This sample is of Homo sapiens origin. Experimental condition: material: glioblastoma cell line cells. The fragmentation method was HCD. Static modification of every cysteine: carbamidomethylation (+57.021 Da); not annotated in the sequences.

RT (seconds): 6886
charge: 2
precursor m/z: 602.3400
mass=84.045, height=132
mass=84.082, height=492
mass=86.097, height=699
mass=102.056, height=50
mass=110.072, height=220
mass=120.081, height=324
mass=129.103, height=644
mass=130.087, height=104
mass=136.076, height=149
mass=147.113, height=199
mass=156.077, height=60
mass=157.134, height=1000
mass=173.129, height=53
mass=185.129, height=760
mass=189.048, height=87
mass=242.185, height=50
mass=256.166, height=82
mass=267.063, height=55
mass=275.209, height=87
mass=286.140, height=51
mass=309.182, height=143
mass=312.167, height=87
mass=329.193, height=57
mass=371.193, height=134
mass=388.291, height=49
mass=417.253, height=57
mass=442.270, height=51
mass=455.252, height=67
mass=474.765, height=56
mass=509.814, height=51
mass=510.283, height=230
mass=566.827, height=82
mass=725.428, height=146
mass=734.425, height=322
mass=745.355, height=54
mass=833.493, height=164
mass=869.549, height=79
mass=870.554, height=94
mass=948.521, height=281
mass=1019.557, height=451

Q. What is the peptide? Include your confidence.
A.
* ALADVMSQLKK: 0.90

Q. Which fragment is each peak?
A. a2 at 157.134 | b2 at 185.129 | imm(L/I) at 86.097 | y1-H2O at 129.103 | imm(K-NH3) at 84.082 | y9 at 1019.557 | y6 at 734.425 | y8 at 948.521 | y9++ at 510.283 | y1 at 147.113 | y7 at 833.493 | b4 at 371.193 | imm(Q-NH3) at 84.045 | y1-NH3 at 130.087 | y2 at 275.209 | b3 at 256.166 | y10++ at 566.827 | y7++ at 417.253 | y8++ at 474.765 | internal ADV at 286.140 | internal LK at 242.185 | y3 at 388.291

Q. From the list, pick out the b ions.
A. b2, b3 and b4.

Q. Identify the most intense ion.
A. The peak at m/z 157.134 is the ion a2, which here means the first 2 residues (AL), charge 1+, minus CO.

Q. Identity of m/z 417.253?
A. The signal at m/z 417.253 corresponds to y7++, namely the last 7 residues (VMSQLKK), charge 2+.

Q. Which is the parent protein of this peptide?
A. Probable ATP-dependent RNA helicase DDX27 (DDX27, Q96GQ7), residues 69 to 79.